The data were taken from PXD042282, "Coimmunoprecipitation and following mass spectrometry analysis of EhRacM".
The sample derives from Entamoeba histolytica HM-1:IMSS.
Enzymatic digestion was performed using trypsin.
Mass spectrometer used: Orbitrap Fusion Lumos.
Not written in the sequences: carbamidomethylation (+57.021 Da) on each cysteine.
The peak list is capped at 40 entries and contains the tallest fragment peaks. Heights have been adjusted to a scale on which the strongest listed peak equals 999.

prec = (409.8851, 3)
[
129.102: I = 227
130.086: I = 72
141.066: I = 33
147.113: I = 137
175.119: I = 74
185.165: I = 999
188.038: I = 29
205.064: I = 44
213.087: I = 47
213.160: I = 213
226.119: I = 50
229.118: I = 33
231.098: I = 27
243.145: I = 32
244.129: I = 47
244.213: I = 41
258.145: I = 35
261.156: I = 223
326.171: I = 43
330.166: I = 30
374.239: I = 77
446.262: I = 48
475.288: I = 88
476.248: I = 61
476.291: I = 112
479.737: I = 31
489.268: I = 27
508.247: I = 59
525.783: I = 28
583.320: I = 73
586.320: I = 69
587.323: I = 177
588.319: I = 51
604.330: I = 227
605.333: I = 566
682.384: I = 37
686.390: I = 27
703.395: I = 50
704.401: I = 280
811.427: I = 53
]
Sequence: LVGM[Oxidation]EVHAVEK
Confidence in the match: 0.99
Competing matches: none close
Modifications: oxidation on M4; Error: +0.5 ppm; Intensity explained: 45%; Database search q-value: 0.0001; Protein: Proteasome regulatory subunit, putative (EHI_182600, C4LV41); Species: Entamoeba histolytica; Neutral mass: 1226.633 Da; Order not fixed by the main ion series: L1-V2, A8-E10
Fragment annotation: 147.113 is y(1), 446.262 is y(4), 583.320 is y(5), 682.384 is y(6), 811.427 is y(7), 479.737 is y(8)++, 508.247 is y(9)++, 213.160 is b(2), 129.102 is y(1)-H2O, 130.086 is y(1)-NH3, 258.145 is y(2)-H2O, 476.248 is y(9)-CH4SO++, 185.165 is a(2)